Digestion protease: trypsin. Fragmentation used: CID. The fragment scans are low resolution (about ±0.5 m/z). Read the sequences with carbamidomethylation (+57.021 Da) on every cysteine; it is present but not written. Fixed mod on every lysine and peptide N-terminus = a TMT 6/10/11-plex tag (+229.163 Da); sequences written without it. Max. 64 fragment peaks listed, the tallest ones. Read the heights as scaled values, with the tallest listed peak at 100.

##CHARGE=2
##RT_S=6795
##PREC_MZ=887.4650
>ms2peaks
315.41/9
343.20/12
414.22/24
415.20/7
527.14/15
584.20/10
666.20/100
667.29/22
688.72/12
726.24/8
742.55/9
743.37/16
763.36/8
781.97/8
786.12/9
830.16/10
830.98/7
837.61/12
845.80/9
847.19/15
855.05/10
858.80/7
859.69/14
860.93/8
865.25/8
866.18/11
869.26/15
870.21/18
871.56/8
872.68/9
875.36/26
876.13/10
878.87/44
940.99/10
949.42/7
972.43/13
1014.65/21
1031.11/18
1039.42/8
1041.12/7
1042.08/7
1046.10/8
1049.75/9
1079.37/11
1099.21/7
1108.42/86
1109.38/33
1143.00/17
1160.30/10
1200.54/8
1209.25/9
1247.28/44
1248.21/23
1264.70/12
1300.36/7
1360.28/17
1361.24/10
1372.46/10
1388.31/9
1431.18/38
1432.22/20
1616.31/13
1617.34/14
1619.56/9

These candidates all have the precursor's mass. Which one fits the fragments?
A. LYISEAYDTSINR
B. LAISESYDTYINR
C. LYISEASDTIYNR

B - LAISESYDTYINR. Looking at matched b and y ions, we get 3 for A, 14 for B and 5 for C.

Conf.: 0.99
Fragment matches:
b1+	343.20
b2+	414.22
b2+ 13C	415.20
b3+	527.14
y5+	666.20
y5+ 13C	667.29
b5+	743.37
y6-H2O+	763.36
b6+	830.16
y8+	1031.11
b8+	1108.42
b8+ 13C	1109.38
y9+	1160.30
b9+	1209.25
y10+	1247.28
y10+ 13C	1248.21
y11+	1360.28
y11+ 13C	1361.24
b10+	1372.46
y12+	1431.18
y12+ 13C	1432.22